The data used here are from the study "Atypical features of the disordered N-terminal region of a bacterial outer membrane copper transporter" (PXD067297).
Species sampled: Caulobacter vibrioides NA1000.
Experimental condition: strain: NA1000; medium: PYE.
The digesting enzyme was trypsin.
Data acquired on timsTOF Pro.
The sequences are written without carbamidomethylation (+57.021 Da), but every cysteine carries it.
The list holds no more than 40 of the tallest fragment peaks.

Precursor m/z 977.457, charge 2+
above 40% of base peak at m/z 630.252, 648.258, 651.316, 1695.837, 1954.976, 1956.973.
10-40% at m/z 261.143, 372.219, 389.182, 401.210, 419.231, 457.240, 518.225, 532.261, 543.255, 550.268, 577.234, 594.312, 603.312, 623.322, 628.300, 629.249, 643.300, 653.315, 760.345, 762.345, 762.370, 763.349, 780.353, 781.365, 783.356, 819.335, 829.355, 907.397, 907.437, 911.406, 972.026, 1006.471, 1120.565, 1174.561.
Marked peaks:
ion	m/z
y2	261.143
y9	907.397
y10	1006.471
y12	1174.561
b4	419.231
b5	550.268
b6	651.316
b7	780.353
y8-NH3	819.335
b5-H2O	532.261
b7-H2O	762.345
a6	623.322
Sequence: SAFLMTEPAVASSDATNIE (probable)
Molecular formula: C83H132N20O32S
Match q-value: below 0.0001
Protein match: Acyl-CoA dehydrogenase (CCNA_00726, A0A0H3C5E8)
Protein positions: 144-162
Measured neutral mass: 1952.899 Da
Stretches of unproven order: S1-L4, P8-A9, A11-N17, I18-E19